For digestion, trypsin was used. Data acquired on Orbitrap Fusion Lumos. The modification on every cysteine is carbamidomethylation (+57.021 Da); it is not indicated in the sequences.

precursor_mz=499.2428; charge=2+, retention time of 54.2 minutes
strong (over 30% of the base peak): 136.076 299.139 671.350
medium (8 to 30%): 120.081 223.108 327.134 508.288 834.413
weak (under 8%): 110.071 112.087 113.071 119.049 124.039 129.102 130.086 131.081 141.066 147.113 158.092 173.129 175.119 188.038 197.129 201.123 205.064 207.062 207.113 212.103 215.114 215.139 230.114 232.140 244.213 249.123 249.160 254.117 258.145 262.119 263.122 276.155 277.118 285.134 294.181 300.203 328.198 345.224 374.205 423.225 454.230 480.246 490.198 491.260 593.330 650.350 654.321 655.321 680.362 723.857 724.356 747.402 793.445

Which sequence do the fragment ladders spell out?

At charge 2+, a precursor m/z of 499.2428 gives a neutral mass of 996.471 Da.

In the y series, reading runs from the C-terminus and begins at water plus a proton (19.018):
y1 175.119: +156.101 = R
y2 232.140: +57.021 = G
y3 345.224: +113.084 = L/I
y4 508.288: +163.064 = Y
y5 671.350: +163.062 = Y
y6 834.413: +163.063 = Y
Subtract the last y ion from the whole peptide (MH+): 163.07 = Y

Take a proton (1.007) as the start and read the b series from the N-terminus:
b2 327.134: +326.127 = possibly Y + Y
b3 490.198: +163.064 = Y

Spectrum assigned to YYYYLGR (calc. 996.471 Da). Telling L from I takes more than these masses.

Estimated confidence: 99%
Peak identities: {"Imm-R-NH3": 112.087, "Imm-Y": 136.076, "y1-NH3": 158.092, "y1": 175.119, "y2-NH3": 215.114, "y2": 232.140, "a2": 299.139, "b2": 327.134, "y3-NH3": 328.198, "y3": 345.224, "b3": 490.198, "y4-NH3": 491.260, "y4": 508.288, "y5-NH3": 654.321, "y5": 671.350, "y6": 834.413}